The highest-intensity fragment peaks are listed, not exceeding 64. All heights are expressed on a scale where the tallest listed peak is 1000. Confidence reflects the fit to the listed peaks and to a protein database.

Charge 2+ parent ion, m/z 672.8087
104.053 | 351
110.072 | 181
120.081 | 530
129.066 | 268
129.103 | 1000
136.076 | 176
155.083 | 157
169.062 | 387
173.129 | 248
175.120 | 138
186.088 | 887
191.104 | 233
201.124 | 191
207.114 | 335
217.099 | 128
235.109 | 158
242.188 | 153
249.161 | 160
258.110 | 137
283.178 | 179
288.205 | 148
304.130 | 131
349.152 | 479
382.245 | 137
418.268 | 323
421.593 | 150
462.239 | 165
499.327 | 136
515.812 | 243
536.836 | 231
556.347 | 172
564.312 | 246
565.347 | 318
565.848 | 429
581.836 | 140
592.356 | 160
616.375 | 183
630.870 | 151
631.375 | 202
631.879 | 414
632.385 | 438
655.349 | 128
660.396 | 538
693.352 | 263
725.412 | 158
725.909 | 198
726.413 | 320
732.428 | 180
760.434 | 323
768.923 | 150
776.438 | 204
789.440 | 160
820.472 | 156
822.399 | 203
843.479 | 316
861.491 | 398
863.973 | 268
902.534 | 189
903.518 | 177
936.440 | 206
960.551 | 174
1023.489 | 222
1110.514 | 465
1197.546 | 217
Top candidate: FSSSNEEFEIR
Match confidence: 0.99
Monoisotopic mass: 1343.5994 Da | Mass error: +2.6 ppm | Intensity explained: 20% | Backbone bonds with an ion: 9 of 10 | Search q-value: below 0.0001 | Neutral mass: 1343.603 Da
Ion assignments: 120.081 [immonium F], 175.120 [y1], 207.114 [a2], 217.099 [b2-H2O], 235.109 [b2], 288.205 [y2], 304.130 [b3-H2O], 564.312 [y4], 693.352 [y5], 822.399 [y6], 936.440 [y7], 1023.489 [y8], 1110.514 [y9], 1197.546 [y10]

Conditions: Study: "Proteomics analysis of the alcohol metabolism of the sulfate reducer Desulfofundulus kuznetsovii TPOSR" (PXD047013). Taxonomy: Desulfofundulus sp. TPOSR. Conditions of this sample: strain: TPOSR (DSM 110707); genome: GCF_011393055.1; material: cells; treatment: lactate (20 mM) as electron donor; time: mid-exponential phase. Proteolytic enzyme: trypsin. Spectra were acquired by HCD fragmentation; the instrument was Orbitrap Exploris 480.